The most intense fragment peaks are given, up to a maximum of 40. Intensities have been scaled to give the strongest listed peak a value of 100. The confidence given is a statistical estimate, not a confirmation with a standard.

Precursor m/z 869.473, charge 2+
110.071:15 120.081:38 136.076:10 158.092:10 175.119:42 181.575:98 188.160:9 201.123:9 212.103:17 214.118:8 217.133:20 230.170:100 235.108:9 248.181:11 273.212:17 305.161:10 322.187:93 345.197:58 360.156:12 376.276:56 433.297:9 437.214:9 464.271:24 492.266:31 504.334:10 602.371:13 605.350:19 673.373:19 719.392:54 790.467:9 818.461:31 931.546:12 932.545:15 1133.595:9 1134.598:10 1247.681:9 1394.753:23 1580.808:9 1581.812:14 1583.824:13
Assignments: 120.081 -> imm F, 158.092 -> y(1)-NH3, 175.119 -> y(1), 214.118 -> internal-NV, 230.170 -> intact tag, 305.161 -> y(2)-NH3, 322.187 -> y(2), 345.197 -> b(1), 437.214 -> y(3), 464.271 -> a(2), 492.266 -> b(2), 605.350 -> b(3), 719.392 -> b(4), 790.467 -> a(5), 818.461 -> b(5), 931.546 -> b(6), 1133.595 -> y(9), 1134.598 -> y(9) isotope
Likeliest peptide: [TMT6plex]-DFINVILQEDFR 0.99
Chemical formula: C77[13C]4H125N18[15N]O23
Theoretical neutral mass: 1736.9300 Da
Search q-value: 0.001
Source protein: Kalirin (Kalrn, A2CG49)
Position in protein: 2885-2896
Taxon: Mus musculus
Order taken from the database: L7-E9

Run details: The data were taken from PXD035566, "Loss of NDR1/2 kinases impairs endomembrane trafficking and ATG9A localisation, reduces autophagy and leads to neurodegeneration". Species sampled: Mus musculus. Sample details: strain: C57BL/6J background; material: hippocampus; time: postnatal day 20; extract: total proteome (phospho-enrichment flow-through), high-pH reversed-phase fraction; tmt mix: 5 control and 5 Ndr1/2 double knockout hippocampi; fraction: high-pH fraction 4. Proteolytic enzyme: trypsin. Run on Orbitrap Eclipse, fragmented with HCD.